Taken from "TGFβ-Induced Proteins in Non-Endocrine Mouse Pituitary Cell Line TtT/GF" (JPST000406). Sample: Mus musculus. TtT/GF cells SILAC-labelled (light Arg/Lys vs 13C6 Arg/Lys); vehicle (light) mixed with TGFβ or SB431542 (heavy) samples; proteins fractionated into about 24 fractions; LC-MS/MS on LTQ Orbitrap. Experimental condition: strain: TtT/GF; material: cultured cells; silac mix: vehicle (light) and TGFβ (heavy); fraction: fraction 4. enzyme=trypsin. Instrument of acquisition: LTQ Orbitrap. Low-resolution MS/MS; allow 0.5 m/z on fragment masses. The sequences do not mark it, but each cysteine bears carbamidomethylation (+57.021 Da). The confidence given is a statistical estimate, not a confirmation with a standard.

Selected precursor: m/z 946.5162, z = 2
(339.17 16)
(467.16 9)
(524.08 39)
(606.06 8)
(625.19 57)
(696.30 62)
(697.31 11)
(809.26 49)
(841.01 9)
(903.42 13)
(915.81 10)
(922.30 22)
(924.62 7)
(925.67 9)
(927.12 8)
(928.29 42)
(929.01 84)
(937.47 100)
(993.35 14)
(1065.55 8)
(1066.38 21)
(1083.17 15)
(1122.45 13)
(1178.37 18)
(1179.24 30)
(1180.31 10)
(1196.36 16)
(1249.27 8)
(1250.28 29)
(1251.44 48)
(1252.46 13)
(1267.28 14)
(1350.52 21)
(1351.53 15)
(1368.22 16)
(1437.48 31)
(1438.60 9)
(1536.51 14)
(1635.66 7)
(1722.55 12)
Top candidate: QQVVSVEEALLATGQWK[Label:13C(6)] (prob. 99%)
Modified residues: a heavy SILAC label on K17
Molecular formula: C78[13C]6H136N22O27
Calculated monoisotopic mass: 1891.0147 Da
Precursor mass error: +1.7 ppm
Intensity explained: 71%
Source protein: Thrombospondin-1 (Thbs1, P35441)
Location: 138-154
Measured neutral mass: 1891.018 Da
What each peak is:
- y2, 339.17
- y3, 467.16
- y4, 524.08
- y5, 625.19
- y6, 696.30
- y6 13C, 697.31
- y7, 809.26
- y8, 922.30
- precursor-H2O++, 937.47
- y9, 993.35
- b10-NH3, 1066.38
- b10, 1083.17
- y10, 1122.45
- b11-H2O, 1178.37
- b11, 1196.36
- b12-H2O, 1249.27
- b12-NH3, 1250.28
- y11, 1251.44
- y11 13C, 1252.46
- b12, 1267.28
- y12, 1350.52
- y13, 1437.48
- y13 13C, 1438.60
- y14 or b15-NH3, 1536.51
- y15, 1635.66
- b16-NH3, 1722.55